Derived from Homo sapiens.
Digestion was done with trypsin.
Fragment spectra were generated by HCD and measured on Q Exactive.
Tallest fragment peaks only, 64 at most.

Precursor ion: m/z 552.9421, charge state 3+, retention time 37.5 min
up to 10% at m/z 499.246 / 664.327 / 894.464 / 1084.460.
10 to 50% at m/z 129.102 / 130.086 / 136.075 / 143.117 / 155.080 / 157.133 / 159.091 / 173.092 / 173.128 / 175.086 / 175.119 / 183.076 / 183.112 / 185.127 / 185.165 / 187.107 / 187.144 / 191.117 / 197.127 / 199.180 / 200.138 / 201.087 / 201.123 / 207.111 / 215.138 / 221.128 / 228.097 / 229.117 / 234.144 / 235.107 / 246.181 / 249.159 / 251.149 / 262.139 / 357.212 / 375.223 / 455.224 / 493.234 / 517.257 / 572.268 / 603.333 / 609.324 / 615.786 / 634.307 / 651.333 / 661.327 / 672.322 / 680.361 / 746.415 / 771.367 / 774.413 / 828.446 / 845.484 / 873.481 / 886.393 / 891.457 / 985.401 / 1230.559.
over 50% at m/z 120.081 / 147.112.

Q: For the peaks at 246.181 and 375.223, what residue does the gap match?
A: The spacing of 129.042 matches glutamate (E), whose residue mass is 129.043.

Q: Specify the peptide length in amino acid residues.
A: 16 amino acid residues.

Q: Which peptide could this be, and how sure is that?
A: EALLSSAVDHGSDEVK
Confidence: very strong, 99%

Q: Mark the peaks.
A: 147.11 -> y1, 129.10 -> y1-H2O, 615.79 -> y12++, 130.09 -> y1-NH3, 201.09 -> b2, 173.09 -> a2, 771.37 -> y7, 886.39 -> y8, 246.18 -> y2, 634.31 -> y6, 672.32 -> y13++, 572.27 -> y11++, 493.23 -> y9++, 183.08 -> b2-H2O, 375.22 -> y3, 357.21 -> y3-H2O, 1230.56 -> y12

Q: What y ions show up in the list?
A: y1, y2, y3, y6, y7, y8, y9, y11, y12 and y13.